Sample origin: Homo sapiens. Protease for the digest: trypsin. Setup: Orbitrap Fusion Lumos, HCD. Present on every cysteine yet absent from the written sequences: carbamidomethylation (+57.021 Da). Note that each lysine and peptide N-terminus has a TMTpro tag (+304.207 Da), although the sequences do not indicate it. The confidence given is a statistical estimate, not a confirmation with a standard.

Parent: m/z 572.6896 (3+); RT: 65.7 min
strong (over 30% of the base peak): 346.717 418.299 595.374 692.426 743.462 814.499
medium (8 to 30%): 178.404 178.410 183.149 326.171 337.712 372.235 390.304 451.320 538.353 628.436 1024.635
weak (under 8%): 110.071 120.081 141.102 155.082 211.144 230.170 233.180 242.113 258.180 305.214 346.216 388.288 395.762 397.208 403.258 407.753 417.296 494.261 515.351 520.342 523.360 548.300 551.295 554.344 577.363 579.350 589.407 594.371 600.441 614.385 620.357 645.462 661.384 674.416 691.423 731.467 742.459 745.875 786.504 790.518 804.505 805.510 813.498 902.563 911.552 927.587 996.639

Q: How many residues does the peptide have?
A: 11 residues.

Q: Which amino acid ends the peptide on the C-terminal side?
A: K, that is, lysine.

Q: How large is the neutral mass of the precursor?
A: It comes to 1715.047 Da, via (m/z − 1.00728) × 3.

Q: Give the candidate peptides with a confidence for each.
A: LPLDAPLPGSK 0.99

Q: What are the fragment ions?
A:
y(1): 451.320
y(2): 538.353
y(3): 595.374
y(4): 692.426
y(4)^2: 346.717
y(5): 805.510
y(5)^2: 403.258
y(6): 902.563
b(1): 418.299
b(2): 515.351
b(3): 628.436
b(4): 743.462
b(5): 814.499
b(6): 911.552
b(7): 1024.635
y(2)-H2O: 520.342
y(3)-H2O: 577.363
y(4)-H2O: 674.416
y(4)-H2O^2: 337.712
a(1): 390.304
a(3): 600.441
a(5): 786.504
a(7): 996.639
int(PG): 155.082
int(PL-CO): 183.149
int(PL): 211.144
int(PGS): 242.113
int(PLD): 326.171
int(PLDA): 397.208
int(PLDAP): 494.261
tag ion: 305.214

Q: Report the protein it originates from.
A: TBC1 domain family member 10A (TBC1D10A, Q9BXI6), residues 412 to 422.